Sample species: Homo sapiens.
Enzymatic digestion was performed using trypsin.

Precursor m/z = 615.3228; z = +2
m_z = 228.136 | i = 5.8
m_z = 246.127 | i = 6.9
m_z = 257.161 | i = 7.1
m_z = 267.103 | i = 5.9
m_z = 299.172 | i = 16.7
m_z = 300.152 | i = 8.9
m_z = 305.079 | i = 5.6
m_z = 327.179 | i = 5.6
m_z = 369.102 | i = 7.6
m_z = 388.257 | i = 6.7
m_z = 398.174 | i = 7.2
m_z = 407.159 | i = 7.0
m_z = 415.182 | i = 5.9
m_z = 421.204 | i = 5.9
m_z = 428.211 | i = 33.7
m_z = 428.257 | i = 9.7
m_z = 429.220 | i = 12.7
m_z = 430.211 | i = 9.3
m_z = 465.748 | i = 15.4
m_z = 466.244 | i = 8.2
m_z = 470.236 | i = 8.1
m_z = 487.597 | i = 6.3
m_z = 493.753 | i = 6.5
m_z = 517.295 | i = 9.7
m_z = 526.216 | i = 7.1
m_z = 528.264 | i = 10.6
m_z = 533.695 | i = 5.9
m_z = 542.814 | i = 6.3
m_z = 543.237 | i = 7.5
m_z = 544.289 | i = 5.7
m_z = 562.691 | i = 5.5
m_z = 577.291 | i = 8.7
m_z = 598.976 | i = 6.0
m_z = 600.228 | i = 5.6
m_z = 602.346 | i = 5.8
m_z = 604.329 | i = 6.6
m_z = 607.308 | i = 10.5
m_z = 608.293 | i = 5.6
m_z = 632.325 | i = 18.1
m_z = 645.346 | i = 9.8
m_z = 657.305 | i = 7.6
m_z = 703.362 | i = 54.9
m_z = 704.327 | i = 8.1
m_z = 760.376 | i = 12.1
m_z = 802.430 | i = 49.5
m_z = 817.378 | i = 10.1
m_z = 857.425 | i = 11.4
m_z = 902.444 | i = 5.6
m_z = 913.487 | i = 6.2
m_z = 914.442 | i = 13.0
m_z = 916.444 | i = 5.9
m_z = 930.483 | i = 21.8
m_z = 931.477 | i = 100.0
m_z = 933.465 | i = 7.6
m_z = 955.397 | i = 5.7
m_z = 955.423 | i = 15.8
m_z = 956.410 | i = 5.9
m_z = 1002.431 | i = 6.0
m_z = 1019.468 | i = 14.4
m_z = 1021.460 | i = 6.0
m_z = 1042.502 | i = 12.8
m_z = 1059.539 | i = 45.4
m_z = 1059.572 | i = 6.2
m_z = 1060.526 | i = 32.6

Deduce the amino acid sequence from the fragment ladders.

The 2+ precursor ion, m/z 615.3228, has neutral mass 1228.631 Da.

y series, read from the C-terminus, beginning at water plus a proton (19.018):
y ion 388.257: +369.239 = a gap that this step does not resolve
y ion 517.295: +129.038 = E
y ion 632.325: +115.030 = D
y ion 703.362: +71.037 = A
y ion 802.430: +99.068 = V
y ion 931.477: +129.047 = E
y ion 1059.539: +128.062 = Q
Last y ion to MH+: 170.10 = L/I with the terminal +57.02

The b series goes from the N-terminus, and its starting value is a proton (1.007):
b ion 299.172: +298.165 = a gap that this step does not resolve
b ion 428.211: +129.039 = E

Partial sequence: [Carbamidomethyl]-LQEVADE{369.239}. Any L could be I.

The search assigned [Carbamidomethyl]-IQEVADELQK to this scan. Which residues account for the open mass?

LQK accounts for the 369.239 gap (calc. 369.238).
The whole peptide comes to 1228.630 Da, against 1228.631 measured.

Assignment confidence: 0.85
Interpreted peaks:
- y3, 388.257
- y4, 517.295
- y5, 632.325
- y6, 703.362
- y7, 802.430
- y8, 931.477
- y8^2+, 466.244
- y9, 1059.539
- b2, 299.172
- b3, 428.211
- y2-H2O, 257.161
- y8-NH3, 914.442
- y9-NH3, 1042.502
- EVAD internal, 415.182